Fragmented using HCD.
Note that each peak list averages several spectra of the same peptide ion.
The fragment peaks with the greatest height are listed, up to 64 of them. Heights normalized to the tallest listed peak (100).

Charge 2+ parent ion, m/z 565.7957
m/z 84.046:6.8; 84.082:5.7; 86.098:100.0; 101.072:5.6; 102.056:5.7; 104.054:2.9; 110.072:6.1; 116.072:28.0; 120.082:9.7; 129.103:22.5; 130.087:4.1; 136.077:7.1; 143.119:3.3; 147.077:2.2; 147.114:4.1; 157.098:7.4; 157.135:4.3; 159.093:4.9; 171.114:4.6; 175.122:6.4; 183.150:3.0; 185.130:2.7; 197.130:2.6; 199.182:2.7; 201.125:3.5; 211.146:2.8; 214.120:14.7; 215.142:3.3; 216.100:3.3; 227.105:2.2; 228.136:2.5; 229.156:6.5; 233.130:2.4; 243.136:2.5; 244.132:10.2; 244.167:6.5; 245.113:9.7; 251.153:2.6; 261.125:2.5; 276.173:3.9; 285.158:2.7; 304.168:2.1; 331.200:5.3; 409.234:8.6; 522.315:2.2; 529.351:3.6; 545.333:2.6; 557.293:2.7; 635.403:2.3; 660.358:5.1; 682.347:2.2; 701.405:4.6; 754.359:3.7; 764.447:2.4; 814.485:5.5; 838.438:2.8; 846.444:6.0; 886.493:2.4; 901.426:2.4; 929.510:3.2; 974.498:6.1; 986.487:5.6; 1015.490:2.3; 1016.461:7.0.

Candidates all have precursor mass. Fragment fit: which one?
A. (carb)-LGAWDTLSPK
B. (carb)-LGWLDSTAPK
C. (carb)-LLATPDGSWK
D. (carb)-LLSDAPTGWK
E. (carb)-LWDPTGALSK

It is A, (carb)-LGAWDTLSPK. b and y ions matched to peaks: 10 for A, 5 for B, 3 for C, 3 for D and 3 for E.

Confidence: confident, 99%
Fragment assignments:
147.114  y1 +K
244.167  y2 +P
331.200  y3 +S
545.333  y5 +TL
660.358  y6 +D
846.444  y7 +W
974.498  y9 +GA
157.098  b1 +(carb)-L
214.120  b2 +G
285.158  b3 +A
130.087  y1-NH3
129.103  a1
197.130  internal-TL-H2O
201.125  internal-LS
215.142  internal-TL
84.082  imm(K-NH3)
86.098  imm(L/I)
159.093  imm(W)